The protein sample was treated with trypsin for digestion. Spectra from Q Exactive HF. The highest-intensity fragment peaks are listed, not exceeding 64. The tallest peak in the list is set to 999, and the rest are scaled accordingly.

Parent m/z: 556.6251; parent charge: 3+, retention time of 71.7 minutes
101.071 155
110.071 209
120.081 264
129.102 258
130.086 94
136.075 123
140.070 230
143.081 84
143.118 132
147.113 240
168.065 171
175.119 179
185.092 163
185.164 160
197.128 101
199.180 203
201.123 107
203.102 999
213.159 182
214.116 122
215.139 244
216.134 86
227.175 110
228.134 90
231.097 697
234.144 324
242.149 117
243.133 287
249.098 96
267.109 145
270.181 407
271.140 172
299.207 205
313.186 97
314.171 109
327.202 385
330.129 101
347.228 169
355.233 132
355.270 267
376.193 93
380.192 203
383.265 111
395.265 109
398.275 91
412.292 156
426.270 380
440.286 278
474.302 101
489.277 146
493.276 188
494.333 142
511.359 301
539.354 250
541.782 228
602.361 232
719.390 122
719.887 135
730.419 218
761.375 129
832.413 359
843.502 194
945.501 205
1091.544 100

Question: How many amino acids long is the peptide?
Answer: 15 amino acid residues.

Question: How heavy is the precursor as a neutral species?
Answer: Using (m/z − 1.00728) × 3, the mass is 1666.853 Da.

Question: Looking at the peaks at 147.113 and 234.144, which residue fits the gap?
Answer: The two peaks differ by 87.031; this matches serine (S), residue mass 87.032.

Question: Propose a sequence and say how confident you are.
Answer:
- TELIEHIANNADISK: 99%

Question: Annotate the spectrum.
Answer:
110.071 → imm. H
129.102 → y1-H2O
130.086 → y1-NH3
147.113 → y1
203.102 → a2
216.134 → y2-H2O
231.097 → b2
234.144 → y2
347.228 → y3
380.192 → internal IEH
493.276 → internal LIEH
541.782 → y10(2+)
719.390 → y13(2+)
719.887 → y13(2+) isotope
761.375 → y7
832.413 → y8
945.501 → y9

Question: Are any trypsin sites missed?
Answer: No, none.

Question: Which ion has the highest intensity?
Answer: The annotation at m/z 203.102 is a2, which stands for the first 2 residues (TE), charge 1+, minus CO.

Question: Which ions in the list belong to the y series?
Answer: y1, y2, y3, y7, y8, y9, y10 and y13.

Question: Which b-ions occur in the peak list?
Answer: b2.